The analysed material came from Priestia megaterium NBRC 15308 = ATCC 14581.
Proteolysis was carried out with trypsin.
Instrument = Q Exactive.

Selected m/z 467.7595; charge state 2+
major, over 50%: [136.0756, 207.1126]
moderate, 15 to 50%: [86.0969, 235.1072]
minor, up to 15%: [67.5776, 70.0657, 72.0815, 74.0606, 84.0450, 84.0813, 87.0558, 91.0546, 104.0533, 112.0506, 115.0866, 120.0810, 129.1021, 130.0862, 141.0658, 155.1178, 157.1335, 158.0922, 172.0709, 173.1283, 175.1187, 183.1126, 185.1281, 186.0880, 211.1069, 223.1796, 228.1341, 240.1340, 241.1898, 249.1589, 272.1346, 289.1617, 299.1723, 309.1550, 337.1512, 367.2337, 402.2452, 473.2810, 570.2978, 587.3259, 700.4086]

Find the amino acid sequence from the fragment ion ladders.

The 2+ precursor ion, m/z 467.7595, has neutral mass 933.504 Da.

Reading the y ions from the C-terminus, with water plus a proton (19.018) as the start:
y1 175.1187: +156.1009 = R
y2 289.1617: +114.0430 = N
y3 402.2452: +113.0835 = L/I
y4 473.2810: +71.0358 = A
y5 587.3259: +114.0449 = N
y6 700.4086: +113.0827 = L/I
Beyond the last y ion, up to the whole peptide (MH+): 234.10 = a mass that would fit A + Y, or F + S, or H + P

Partial sequence: {234.10}LNALNR. Read L as L or I.

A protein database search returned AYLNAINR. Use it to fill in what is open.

234.10: AY, 234.100 by calculation
Whole peptide: calculated 933.503 Da, measured 933.504.

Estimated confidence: 99%
What each peak is:
86.0969 → imm. L/I
87.0558 → imm. N
136.0756 → imm. Y
157.1335 → internal AI-CO
158.0922 → y_1-NH3
175.1187 → y_1
185.1281 → internal AI
186.0880 → internal NA
207.1126 → a_2
228.1341 → internal LN
235.1072 → b_2
272.1346 → y_2-NH3
289.1617 → y_2
299.1723 → internal LNA
402.2452 → y_3
473.2810 → y_4
570.2978 → y_5-NH3
587.3259 → y_5
700.4086 → y_6